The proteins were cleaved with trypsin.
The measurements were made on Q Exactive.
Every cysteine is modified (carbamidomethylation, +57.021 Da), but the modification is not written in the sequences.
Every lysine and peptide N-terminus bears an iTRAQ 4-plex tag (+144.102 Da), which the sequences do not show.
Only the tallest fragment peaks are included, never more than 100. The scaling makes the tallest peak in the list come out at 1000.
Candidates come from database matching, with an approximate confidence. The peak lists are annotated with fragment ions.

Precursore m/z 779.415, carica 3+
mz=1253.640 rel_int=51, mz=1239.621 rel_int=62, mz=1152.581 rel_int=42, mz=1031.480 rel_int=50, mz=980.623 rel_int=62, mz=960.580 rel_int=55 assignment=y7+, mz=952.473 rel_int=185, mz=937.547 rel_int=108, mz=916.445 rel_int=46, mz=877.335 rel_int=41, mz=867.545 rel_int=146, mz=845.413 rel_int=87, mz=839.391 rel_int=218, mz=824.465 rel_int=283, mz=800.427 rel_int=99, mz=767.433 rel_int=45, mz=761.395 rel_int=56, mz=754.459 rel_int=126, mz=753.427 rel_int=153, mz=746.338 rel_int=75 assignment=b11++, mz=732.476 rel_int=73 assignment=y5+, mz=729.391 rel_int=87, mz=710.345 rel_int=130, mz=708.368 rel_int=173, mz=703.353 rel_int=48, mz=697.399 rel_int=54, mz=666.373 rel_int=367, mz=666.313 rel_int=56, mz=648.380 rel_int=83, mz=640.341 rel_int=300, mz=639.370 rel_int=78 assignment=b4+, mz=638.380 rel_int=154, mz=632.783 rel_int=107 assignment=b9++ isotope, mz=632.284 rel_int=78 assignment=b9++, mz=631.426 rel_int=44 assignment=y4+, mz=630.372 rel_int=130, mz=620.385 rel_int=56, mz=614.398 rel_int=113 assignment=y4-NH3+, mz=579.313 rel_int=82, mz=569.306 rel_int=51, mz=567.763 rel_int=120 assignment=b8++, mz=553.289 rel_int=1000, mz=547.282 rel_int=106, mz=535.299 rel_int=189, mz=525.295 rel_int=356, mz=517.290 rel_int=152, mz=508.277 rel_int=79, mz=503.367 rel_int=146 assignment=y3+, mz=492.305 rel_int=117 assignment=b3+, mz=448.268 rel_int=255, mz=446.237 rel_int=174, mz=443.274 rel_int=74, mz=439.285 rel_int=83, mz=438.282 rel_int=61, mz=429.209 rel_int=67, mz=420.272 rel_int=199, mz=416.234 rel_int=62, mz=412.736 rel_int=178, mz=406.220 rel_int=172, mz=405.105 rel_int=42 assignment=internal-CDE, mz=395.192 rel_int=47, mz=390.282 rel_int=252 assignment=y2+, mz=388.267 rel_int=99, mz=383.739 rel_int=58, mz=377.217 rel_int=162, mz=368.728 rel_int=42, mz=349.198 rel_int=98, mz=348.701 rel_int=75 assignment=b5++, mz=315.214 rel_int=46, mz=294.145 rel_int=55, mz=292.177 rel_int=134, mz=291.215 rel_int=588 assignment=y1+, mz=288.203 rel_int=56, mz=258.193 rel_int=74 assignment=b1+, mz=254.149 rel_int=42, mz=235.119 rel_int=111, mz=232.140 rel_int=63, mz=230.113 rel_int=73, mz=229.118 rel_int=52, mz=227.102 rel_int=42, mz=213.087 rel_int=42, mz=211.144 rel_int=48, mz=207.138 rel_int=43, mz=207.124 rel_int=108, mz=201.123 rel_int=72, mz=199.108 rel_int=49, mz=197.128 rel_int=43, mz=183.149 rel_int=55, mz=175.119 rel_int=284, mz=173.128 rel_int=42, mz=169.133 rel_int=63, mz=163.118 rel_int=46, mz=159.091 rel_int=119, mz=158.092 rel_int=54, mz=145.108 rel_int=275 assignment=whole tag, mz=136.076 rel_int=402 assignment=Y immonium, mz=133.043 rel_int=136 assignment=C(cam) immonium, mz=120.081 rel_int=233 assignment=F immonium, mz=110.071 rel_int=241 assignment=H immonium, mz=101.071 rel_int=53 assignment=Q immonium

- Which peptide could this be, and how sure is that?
  - IPHFGYCDEIDLTQLVK | fairly confident, 90%

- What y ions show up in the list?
  y1, y2, y3, y4, y5 and y7.

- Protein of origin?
  Lipoamide acyltransferase component of branched-chain alpha-keto acid dehydrogenase complex, mitochondrial (Dbt, P53395), residues 273 to 289.